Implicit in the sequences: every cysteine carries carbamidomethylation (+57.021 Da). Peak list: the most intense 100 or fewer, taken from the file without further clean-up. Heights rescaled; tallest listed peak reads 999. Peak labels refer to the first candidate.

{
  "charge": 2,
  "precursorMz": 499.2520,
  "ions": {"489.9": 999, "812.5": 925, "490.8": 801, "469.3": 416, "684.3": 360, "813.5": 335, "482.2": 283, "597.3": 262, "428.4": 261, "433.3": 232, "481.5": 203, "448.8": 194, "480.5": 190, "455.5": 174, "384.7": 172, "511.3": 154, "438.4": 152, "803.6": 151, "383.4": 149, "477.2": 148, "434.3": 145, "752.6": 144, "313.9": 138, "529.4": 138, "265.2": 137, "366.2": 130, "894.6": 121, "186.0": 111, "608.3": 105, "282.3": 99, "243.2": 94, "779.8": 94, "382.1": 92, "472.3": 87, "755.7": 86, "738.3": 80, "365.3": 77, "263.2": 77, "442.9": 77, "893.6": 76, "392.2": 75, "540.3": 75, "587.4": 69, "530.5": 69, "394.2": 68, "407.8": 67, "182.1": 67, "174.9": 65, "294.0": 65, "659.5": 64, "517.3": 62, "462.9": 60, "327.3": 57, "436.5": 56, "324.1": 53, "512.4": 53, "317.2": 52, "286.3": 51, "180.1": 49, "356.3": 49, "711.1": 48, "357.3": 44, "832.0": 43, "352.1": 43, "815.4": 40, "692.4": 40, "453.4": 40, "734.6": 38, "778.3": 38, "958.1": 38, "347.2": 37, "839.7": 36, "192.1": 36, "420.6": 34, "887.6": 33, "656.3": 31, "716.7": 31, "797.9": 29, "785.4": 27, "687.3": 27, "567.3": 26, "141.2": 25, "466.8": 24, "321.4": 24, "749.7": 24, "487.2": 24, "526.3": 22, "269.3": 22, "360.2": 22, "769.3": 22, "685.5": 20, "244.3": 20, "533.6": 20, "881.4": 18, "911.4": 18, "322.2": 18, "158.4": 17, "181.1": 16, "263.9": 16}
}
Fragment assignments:
469.3 y3
540.3 y4
597.3 y5
684.3 y6
812.5 y8
186.0 b2
243.2 b3
313.9 b4
529.4 b7
511.3 b7-H2O
489.9 precursor-H2O++
512.4 b7-H2O isotope
813.5 y8 isotope
Top candidate: NAGASGAFFR (0.99)
Modifications: none | Formula: C44H64N14O13 | Error: +11.7 ppm | Intensity explained: 37% | Bond coverage: 6 of 9 | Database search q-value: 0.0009 | Source protein: GST N-terminal domain-containing protein (M408DRAFT_325648, A0A0C3BS03) | Position in protein: 124-133 | Observed mass: 996.489 Da | Residues the ladder does not order: N1-A2, F8-R10

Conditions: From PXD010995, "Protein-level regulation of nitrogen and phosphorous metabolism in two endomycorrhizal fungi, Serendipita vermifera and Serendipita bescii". Sample origin: Serendipita vermifera MAFF 305830. The sample: method: 2D LC-MS/MS, LTQ Orbitrap. Protease for the digest: trypsin. Low-resolution MS/MS; allow 0.5 m/z on fragment masses.